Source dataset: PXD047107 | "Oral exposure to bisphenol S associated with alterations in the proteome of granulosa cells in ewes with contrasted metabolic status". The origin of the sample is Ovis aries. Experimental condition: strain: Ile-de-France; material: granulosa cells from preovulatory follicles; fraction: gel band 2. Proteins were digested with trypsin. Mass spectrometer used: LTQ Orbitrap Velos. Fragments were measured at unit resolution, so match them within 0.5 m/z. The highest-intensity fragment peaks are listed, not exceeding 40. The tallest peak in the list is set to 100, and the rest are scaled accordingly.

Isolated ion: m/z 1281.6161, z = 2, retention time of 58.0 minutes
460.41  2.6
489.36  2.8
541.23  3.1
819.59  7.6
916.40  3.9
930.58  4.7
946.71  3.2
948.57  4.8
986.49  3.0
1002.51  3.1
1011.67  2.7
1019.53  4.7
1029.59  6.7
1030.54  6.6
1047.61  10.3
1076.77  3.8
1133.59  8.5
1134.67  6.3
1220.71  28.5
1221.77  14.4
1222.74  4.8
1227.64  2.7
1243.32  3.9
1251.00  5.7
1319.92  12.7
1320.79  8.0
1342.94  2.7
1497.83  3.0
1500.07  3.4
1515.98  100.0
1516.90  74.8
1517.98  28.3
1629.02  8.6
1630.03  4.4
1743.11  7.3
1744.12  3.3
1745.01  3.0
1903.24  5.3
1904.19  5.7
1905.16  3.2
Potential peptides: {"TPC[Carbamidomethyl]TVTC[Carbamidomethyl]NIPVVSGKEC[Carbamidomethyl]EEIIR": 0.99}
Elemental formula: C106H180N30O37S3; Calculated monoisotopic mass: 2561.2288 Da; Intensity explained: 80%; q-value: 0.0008; Measured neutral mass: 2561.218 Da
Annotation: [(819.59, "y6+"), (948.57, "y7+"), (1076.77, "y8+"), (1133.59, "y9+"), (1220.71, "y10+"), (1319.92, "y11+"), (1515.98, "y13+"), (1629.02, "y14+"), (1743.11, "y15+"), (1903.24, "y16+"), (460.41, "b4+"), (1047.61, "b9+"), (1342.94, "b12+"), (930.58, "y7-H2O+"), (1497.83, "y13-H2O+"), (916.40, "b8-H2O+"), (1029.59, "b9-H2O+"), (1019.53, "a9+"), (1134.67, "y9+ iso1"), (1221.77, "y10+ iso1"), (1320.79, "y11+ iso1"), (1516.90, "y13+ iso1"), (1630.03, "y14+ iso1"), (1904.19, "y16+ iso1")]